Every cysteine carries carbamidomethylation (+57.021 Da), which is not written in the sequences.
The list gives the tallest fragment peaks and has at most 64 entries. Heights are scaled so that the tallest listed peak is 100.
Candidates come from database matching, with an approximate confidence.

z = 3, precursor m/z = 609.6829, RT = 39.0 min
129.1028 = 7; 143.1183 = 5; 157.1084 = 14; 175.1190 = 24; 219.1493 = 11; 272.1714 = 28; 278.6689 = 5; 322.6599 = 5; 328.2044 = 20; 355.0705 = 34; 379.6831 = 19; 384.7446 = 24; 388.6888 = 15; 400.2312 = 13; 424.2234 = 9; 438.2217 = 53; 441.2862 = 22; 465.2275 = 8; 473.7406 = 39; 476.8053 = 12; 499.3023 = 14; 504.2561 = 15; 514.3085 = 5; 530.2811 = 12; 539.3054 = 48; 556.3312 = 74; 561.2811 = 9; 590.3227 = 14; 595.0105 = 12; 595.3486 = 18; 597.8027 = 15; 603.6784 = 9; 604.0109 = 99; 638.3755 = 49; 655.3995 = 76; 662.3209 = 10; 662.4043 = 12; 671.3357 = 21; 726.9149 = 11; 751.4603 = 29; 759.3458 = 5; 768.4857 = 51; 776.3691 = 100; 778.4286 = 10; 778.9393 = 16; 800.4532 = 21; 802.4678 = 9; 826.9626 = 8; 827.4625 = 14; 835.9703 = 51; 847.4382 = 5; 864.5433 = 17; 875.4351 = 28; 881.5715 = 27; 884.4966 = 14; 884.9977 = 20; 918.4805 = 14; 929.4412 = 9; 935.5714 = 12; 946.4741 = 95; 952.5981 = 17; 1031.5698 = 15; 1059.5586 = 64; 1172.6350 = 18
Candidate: RAFEGTNVALLVGARPR
Certainty: 99%
Modifications: none
Precursor mass error: -0.3 ppm
Share of listed intensity explained: 85%
Backbone bonds with an ion: 15 of 16
Source protein: Malate dehydrogenase (mdh, Q0RE66)
Taxon: Frankia alni
Observed mass: 1826.027 Da
Order not shown by the fragments: A14-R15
Annotated peaks: y1-H2O+ (157.1084) | y1+ (175.1190) | y2+ (272.1714) | y5++ (278.6689) | b6-H2O++ (322.6599) | y6++ (328.2044) | b7-H2O++ (379.6831) | y7++ (384.7446) | b7++ (388.6888) | b8++ (438.2217) | y8++ (441.2862) | b9-NH3++ (465.2275) | b9++ (473.7406) | y9++ (476.8053) | y4+ (499.3023) | b4+ (504.2561) | b10++ (530.2811) | y5-NH3+ (539.3054) | y5+ (556.3312) | b5+ (561.2811) | p-H2O+++ (603.6784) | p-NH3+++ (604.0109) | y6-NH3+ (638.3755) | y6+ (655.3995) | b6+ (662.3209) | y13++ (662.4043) | y14++ (726.9149) | y7-NH3+ (751.4603) | b7-NH3+ (759.3458) | y7+ (768.4857) | b7+ (776.3691) | b15++ (778.4286) | y15++ (800.4532) | b16++ (826.9626) | y16-NH3++ (827.4625) | y16++ (835.9703) | a8+ (847.4382) | y8-NH3+ (864.5433) | b8+ (875.4351) | y8+ (881.5715) | a9+ (918.4805) | b9-NH3+ (929.4412) | y9-NH3+ (935.5714) | b9+ (946.4741) | y9+ (952.5981) | b10+ (1059.5586) | b11+ (1172.6350)

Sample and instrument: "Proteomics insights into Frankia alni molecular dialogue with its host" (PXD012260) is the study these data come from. Material from Frankia alni ACN14a was analysed. Recorded for this sample: strain: ACN14a. Proteolysis was carried out with trypsin. Measured on Q Exactive.